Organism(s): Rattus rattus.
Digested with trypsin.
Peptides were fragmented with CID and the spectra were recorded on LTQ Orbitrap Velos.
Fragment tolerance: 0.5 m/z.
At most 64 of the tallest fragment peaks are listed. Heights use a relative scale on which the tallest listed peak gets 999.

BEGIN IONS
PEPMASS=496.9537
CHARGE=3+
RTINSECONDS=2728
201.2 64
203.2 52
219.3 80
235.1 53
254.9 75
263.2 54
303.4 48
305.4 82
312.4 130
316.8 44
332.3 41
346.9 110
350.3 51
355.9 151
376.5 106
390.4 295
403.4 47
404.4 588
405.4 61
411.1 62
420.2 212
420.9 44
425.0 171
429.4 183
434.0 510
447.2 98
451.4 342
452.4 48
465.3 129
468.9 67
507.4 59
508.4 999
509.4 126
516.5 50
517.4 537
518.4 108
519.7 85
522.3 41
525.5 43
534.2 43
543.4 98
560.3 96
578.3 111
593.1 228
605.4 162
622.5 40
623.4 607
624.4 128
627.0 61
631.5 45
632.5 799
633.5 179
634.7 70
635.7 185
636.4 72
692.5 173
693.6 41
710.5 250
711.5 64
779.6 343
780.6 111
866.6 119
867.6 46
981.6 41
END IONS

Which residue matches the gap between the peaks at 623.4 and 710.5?
The two peaks differ by 87.1; this matches serine (S), residue mass 87.0.

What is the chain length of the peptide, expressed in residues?
Length: 8 residues.

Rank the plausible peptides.
1. [iTRAQ8plex]-VIDFSDGK[iTRAQ8plex]	99%

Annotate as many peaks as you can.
{"508.4": "y2", "632.5": "b3", "623.4": "y3", "404.4": "b1", "517.4": "b2", "434.0": "b5++", "779.6": "b4", "451.4": "y1", "390.4": "b4++", "710.5": "y4", "429.4": "y5++", "633.5": "b3 isotope", "692.5": "y4-H2O", "425.0": "b5-H2O++", "605.4": "y3-H2O", "355.9": "y4++", "312.4": "y3++", "624.4": "y3 isotope", "509.4": "y2 isotope", "866.6": "b5", "780.6": "b4 isotope", "346.9": "y4-H2O++", "518.4": "b2 isotope", "543.4": "y7++", "519.7": "b7++", "254.9": "y2++", "711.5": "y4 isotope", "405.4": "b1 isotope", "452.4": "y1 isotope", "867.6": "b5 isotope", "981.6": "b6", "693.6": "y4-H2O isotope"}

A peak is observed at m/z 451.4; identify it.
m/z 451.4 is identified as y1, representing the last residue (K), charge 1+.

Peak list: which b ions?
b1, b2, b3, b4, b5, b6 and b7.

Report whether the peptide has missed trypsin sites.
No site was missed.

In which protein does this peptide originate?
Ig-like domain-containing protein (A0ABK0LXE8, Rattus norvegicus), residues 239 to 246 (shared; other genes: 2).